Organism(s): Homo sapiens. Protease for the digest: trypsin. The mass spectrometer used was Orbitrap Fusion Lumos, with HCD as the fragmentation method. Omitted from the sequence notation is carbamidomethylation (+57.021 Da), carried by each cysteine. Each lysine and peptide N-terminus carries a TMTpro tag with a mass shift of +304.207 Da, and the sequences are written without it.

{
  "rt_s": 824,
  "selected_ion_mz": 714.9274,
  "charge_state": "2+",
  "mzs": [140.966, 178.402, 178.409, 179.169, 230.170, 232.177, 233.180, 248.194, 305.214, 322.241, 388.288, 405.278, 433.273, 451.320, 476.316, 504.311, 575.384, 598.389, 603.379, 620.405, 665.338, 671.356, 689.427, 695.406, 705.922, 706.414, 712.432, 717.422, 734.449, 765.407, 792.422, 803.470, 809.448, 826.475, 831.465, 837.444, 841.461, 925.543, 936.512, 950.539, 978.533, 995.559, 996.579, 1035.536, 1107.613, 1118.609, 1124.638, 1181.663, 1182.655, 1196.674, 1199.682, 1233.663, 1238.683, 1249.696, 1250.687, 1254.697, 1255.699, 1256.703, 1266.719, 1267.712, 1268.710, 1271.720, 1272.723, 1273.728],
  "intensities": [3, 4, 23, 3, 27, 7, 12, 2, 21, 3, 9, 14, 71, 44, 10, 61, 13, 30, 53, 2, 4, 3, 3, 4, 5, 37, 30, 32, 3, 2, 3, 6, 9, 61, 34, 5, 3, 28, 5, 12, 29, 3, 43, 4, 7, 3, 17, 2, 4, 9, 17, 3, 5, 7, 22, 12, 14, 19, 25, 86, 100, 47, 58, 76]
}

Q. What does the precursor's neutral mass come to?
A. The expression (m/z − 1.00728) × 2 evaluates to 1427.840 Da.

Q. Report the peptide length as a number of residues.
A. Residue count: 7.

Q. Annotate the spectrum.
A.
433.27 → b1+
826.48 → y4+
504.31 → b2+
603.38 → b3+
451.32 → y1+
996.58 → y6+
706.41 → precursor-NH3++
831.47 → b5+
717.42 → b4+
598.39 → y2+
712.43 → y3+
978.53 → b6+
925.54 → y5+
305.21 → whole tag
405.28 → a1+
575.38 → a3+
950.54 → a6+
476.32 → a2+
809.45 → y4-NH3+
803.47 → a5+
705.92 → precursor-H2O++
695.41 → y3-NH3+
689.43 → a4+

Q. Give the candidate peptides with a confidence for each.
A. QAVNNFK
Chance of being right: 99%

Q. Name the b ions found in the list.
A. b1, b2, b3, b4, b5 and b6.

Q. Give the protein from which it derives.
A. E3 ubiquitin-protein ligase RBBP6 (RBBP6, Q7Z6E9), residues 317 to 323.